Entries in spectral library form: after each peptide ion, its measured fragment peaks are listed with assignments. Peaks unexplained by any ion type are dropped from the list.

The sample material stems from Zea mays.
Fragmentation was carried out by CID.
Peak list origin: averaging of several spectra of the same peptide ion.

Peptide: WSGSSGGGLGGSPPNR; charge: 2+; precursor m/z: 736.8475
386.203 = 14 [y3]
418.172 = 14 [b4]
483.267 = 43 [y4]
534.220 = 15 [a6]
562.214 = 10 [b6]
600.285 = 22 [y14 2+]
627.312 = 18 [y6]
643.807 = 16 [y15 2+]
644.300 = 13 [y15 2+ M+1]
658.283 = 9 [b8-H2O]
684.328 = 100 [y7]
685.340 = 18 [y7 M+1]
727.829 = 16 [parent-H2O 2+]
728.327 = 41 [parent-NH3 2+]
797.433 = 10 [y8]
828.343 = 11 [b10-H2O]
911.447 = 51 [y10]
968.477 = 68 [y11]
990.418 = 23 [b12]
1055.514 = 30 [y12]
1142.525 = 14 [y13]
Confidence: 0.99

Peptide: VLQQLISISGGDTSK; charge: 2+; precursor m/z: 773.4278
341.215 = 22 [b3]
452.250 = 5 [b4-NH3]
469.270 = 19 [b4]
507.234 = 5 [y5]
554.357 = 13 [a5]
564.249 = 18 [y6]
565.321 = 8 [b5-NH3]
582.356 = 46 [b5]
651.288 = 59 [y7]
658.336 = 29 [y13-H2O 2+]
667.342 = 21 [y13 2+]
678.405 = 5 [b6-NH3]
695.435 = 19 [b6]
715.375 = 7 [y14-NH3 2+]
715.881 = 10 [y14-NH3 2+ M+1]
764.373 = 36 [y8]
764.447 = 6 [b7-H2O]
764.905 = 5 [parent-NH3 2+]
833.396 = 5 [y9-H2O]
851.403 = 100 [y9]
964.482 = 77 [y10]
982.580 = 6 [b9]
1077.561 = 24 [y11]
1188.604 = 5 [y12-NH3]
1205.627 = 14 [y12]
1206.622 = 15 [y12 M+1]
1333.666 = 5 [y13]
1334.672 = 5 [y13 M+1]
Confidence: 0.99

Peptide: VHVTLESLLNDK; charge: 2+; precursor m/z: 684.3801
237.130 = 54 [b2]
336.197 = 50 [b3]
359.149 = 11 [y3-NH3]
376.176 = 22 [y3]
437.245 = 14 [b4]
489.258 = 21 [y4]
532.315 = 11 [b5-H2O]
550.328 = 12 [b5]
602.341 = 11 [y5]
634.837 = 95 [y11 2+]
672.344 = 6 [y6-NH3]
675.363 = 12 [parent-H2O 2+]
675.862 = 14 [parent-NH3 2+]
679.366 = 19 [b6]
689.370 = 37 [y6]
748.383 = 8 [b7-H2O]
766.400 = 11 [b7]
818.413 = 28 [y7]
861.473 = 18 [b8-H2O]
879.479 = 15 [b8]
931.495 = 32 [y8]
1032.543 = 94 [y9]
1113.594 = 5 [y10-H2O]
1131.610 = 100 [y10]
Confidence: 0.99

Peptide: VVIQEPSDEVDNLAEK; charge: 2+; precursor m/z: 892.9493
199.140 = 6 [b2]
242.145 = 9 [internal IQ]
258.104 = 7 [internal QE]
312.222 = 13 [b3]
341.211 = 5 [internal VIQ]
347.186 = 9 [y3]
371.186 = 20 [internal IQE]
412.284 = 5 [a4]
440.279 = 30 [b4]
460.270 = 5 [y4]
470.253 = 15 [internal VIQE]
541.326 = 14 [a5]
552.297 = 8 [b5-NH3]
569.320 = 100 [b5]
574.311 = 8 [y5]
608.779 = 13 [y11 2+]
666.370 = 6 [b6]
673.299 = 9 [y12 2+]
689.334 = 15 [y6]
728.322 = 11 [y13-H2O 2+]
737.328 = 30 [y13 2+]
784.863 = 5 [y14-H2O 2+]
785.356 = 9 [y14-NH3 2+]
788.402 = 10 [y7]
793.869 = 52 [y14 2+]
843.403 = 7 [y15 2+]
883.932 = 7 [parent-H2O 2+]
884.428 = 13 [parent-NH3 2+]
917.444 = 10 [y8]
1032.468 = 5 [y9]
1119.502 = 7 [y10]
1216.552 = 87 [y11]
1345.594 = 19 [y12]
1473.649 = 7 [y13]
Confidence: 0.99

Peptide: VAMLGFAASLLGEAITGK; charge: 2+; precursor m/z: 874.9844
302.147 = 43 [b3]
305.175 = 29 [y3]
373.184 = 10 [internal AMLG]
387.234 = 18 [a4]
415.229 = 24 [b4]
418.258 = 18 [y4]
449.214 = 8 [internal MLGF]
489.294 = 29 [y5]
591.321 = 23 [a6]
618.335 = 17 [y6]
619.318 = 45 [b6]
630.351 = 9 [y13-H2O 2+]
662.358 = 16 [a7]
675.357 = 100 [y7]
690.353 = 46 [b7]
724.399 = 19 [y15 2+]
733.394 = 11 [a8]
761.390 = 36 [b8]
788.439 = 70 [y8]
789.921 = 20 [y16 2+]
790.424 = 27 [y16 2+ M+1]
830.412 = 14 [b9-H2O]
848.420 = 18 [b9]
865.966 = 12 [parent-H2O 2+]
901.522 = 42 [y9]
943.492 = 18 [b10-H2O]
961.505 = 13 [b10]
988.553 = 82 [y10]
1059.589 = 79 [y11]
1074.586 = 14 [b11]
1130.627 = 70 [y12]
1277.693 = 22 [y13]
1334.713 = 42 [y14]
Confidence: 0.99